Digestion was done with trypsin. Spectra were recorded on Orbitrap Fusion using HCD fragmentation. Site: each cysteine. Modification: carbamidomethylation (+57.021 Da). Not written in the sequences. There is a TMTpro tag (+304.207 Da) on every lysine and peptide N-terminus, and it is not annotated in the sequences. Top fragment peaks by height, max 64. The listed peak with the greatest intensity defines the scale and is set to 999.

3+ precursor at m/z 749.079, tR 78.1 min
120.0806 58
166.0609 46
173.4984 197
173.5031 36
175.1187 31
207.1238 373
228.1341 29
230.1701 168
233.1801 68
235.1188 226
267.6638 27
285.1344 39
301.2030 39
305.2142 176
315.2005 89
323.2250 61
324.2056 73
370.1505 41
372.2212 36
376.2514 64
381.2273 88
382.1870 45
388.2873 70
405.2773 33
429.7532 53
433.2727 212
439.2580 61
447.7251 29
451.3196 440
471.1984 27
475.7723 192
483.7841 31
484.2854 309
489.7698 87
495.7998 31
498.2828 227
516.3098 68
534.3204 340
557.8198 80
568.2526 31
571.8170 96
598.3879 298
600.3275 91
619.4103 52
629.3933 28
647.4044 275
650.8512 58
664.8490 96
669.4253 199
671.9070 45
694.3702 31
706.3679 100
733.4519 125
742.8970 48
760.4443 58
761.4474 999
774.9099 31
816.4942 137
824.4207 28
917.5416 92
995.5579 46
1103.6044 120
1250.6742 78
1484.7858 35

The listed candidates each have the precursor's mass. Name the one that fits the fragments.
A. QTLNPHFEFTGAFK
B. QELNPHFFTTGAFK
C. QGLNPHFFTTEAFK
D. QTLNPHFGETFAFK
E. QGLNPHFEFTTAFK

QTLNPHFGETFAFK, listed as D. Count the b and y ions that match: 16 for A, 5 for B, 5 for C, 20 for D and 5 for E.

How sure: 99%
Explained peaks:
imm. F: 120.0806
PH-28 internal: 207.1238
LN internal: 228.1341
PH internal: 235.1188
HF internal: 285.1344
cleaved tag: 305.2142
PHF internal: 382.1870
a1: 405.2773
b1: 433.2727
y1: 451.3196
HFGE internal: 471.1984
b6-17^2: 489.7698
b6^2: 498.2828
b2-18: 516.3098
b2: 534.3204
PHFGE internal: 568.2526
b7^2: 571.8170
y2: 598.3879
b8^2: 600.3275
a3: 619.4103
b3-18: 629.3933
b3: 647.4044
b9^2: 664.8490
y3: 669.4253
y9^2: 694.3702
b10-18^2: 706.3679
a4: 733.4519
y10^2: 742.8970
b4: 761.4474
y4: 816.4942
b12^2: 824.4207
y5: 917.5416
b6: 995.5579
y7: 1103.6044
y8: 1250.6742
y10: 1484.7858